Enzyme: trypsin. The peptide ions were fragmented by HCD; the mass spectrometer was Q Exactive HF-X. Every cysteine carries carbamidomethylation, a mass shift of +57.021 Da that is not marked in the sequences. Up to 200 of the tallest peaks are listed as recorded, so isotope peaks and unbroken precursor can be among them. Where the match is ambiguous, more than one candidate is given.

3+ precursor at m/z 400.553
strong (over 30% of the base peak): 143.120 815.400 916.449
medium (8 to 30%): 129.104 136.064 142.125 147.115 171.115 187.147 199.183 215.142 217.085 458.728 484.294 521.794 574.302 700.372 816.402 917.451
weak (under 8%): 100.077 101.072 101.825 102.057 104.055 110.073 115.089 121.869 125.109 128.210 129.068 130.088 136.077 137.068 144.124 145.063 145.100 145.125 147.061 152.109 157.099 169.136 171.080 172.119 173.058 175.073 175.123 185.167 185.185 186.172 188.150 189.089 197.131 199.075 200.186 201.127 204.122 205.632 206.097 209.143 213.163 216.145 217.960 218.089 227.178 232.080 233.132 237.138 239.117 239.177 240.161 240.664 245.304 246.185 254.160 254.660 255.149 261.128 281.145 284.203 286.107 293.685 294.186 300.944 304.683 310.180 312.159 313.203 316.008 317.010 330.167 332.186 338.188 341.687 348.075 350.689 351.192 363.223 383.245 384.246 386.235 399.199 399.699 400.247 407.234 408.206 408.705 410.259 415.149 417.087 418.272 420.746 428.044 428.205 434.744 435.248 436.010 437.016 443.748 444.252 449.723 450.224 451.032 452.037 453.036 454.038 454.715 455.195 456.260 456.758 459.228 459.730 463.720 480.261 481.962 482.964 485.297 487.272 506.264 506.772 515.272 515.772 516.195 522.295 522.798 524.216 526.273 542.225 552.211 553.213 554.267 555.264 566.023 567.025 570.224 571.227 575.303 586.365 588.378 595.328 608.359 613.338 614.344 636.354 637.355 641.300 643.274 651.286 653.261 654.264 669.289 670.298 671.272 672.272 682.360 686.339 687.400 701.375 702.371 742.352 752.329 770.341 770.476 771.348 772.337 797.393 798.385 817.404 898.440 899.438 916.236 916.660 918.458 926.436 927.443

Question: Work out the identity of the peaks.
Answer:
- 102.057: immonium E
- 110.073: immonium H
- 129.104: y1-H2O
- 130.088: y1-NH3
- 143.120: a2
- 144.124: a2 iso1
- 145.125: a2 iso2
- 147.115: y1
- 171.115: b2
- 172.119: b2 iso1
- 185.167: int(VI-CO)
- 186.172: int(VI-CO) iso1
- 187.147: int(IT-CO)
- 188.150: int(IT-CO) iso1
- 189.089: int(TD-CO)
- 197.131: int(IT-H2O)
- 199.075: int(TD-H2O)
- 209.143: int(HV-CO)
- 213.163: int(VI)
- 215.142: int(IT)
- 216.145: int(IT) iso1
- 217.085: int(TD)
- 218.089: int(TD) iso1
- 237.138: int(HV)
- 239.117: int(TH)
- 246.185: y2
- 284.203: b3
- 338.188: int(THV)
- 341.687: y6-H2O++
- 350.689: y6++
- 351.192: y6++ iso1
- 383.245: y3
- 384.246: y3 iso1
- 408.206: y7++
- 408.705: y7++ iso1
- 449.723: y8-H2O++
- 450.224: y8-H2O++ iso1
- 455.195: int(SETH)
- 458.728: y8++
- 459.228: y8++ iso1
- 459.730: y8++ iso2
- 484.294: y4
- 485.297: y4 iso1
- 506.264: y9-H2O++
- 515.272: y9++
- 515.772: y9++ iso1
- 595.328: y5-H2O
- 613.338: y5
- 614.344: y5 iso1
- 682.360: y6-H2O
- 700.372: y6
- 701.375: y6 iso1
- 797.393: y7-H2O
- 815.400: y7
- 816.402: y7 iso1
- 817.404: y7 iso2
- 898.440: y8-H2O
- 899.438: y8-H2O iso1
- 916.449: y8
- 917.451: y8 iso1
- 918.458: y8 iso2

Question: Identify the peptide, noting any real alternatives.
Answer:
- AVITDSETHVK	confident

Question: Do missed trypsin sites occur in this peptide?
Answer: No site was missed.

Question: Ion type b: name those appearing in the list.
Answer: b2 and b3.

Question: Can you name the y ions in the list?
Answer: y1, y2, y3, y4, y5, y6, y7, y8 and y9.